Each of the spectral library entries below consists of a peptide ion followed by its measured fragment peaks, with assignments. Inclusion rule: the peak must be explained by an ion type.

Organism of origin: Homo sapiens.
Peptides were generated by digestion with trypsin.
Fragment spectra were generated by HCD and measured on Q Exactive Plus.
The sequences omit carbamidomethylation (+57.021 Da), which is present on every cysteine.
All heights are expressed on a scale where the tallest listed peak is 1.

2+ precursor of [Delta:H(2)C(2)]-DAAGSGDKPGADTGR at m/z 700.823
m/z 673.326 (1.00) <y7>
m/z 213.087 (0.76) <b2>
m/z 333.189 (0.59) <y3>
m/z 185.092 (0.43) <a2>
m/z 284.124 (0.40) <b3>
m/z 341.147 (0.28) <b4>
m/z 801.425 (0.27) <y8>
m/z 559.265 (0.27) <y12^2>
m/z 1117.524 (0.24) <y12>
m/z 630.302 (0.21) <y14^2>
m/z 973.481 (0.21) <y10>
m/z 175.119 (0.18) <y1>
m/z 1060.506 (0.18) <y11>
m/z 594.786 (0.18) <y13^2>
m/z 691.824 (0.15) <p-18^2>
m/z 1188.565 (0.14) <y13>
m/z 576.274 (0.11) <y6>
m/z 256.129 (0.11) <a3>
m/z 1068.458 (0.10) <b12>
m/z 317.110 (0.10) <internal GSGD>
m/z 226.118 (0.10) <internal PGA>
m/z 916.451 (0.09) <y9>
m/z 410.169 (0.07) <b5-18>
m/z 159.076 (0.07) <internal TG>
m/z 530.756 (0.06) <y11^2>
m/z 129.065 (0.06) <internal AG>
m/z 428.176 (0.06) <b5>
m/z 401.218 (0.06) <y8^2>
m/z 145.060 (0.05) <internal GS>
m/z 550.258 (0.05) <y12-18^2>
m/z 448.214 (0.04) <y4>
m/z 266.115 (0.04) <b3-18>
Est. probability: 0.85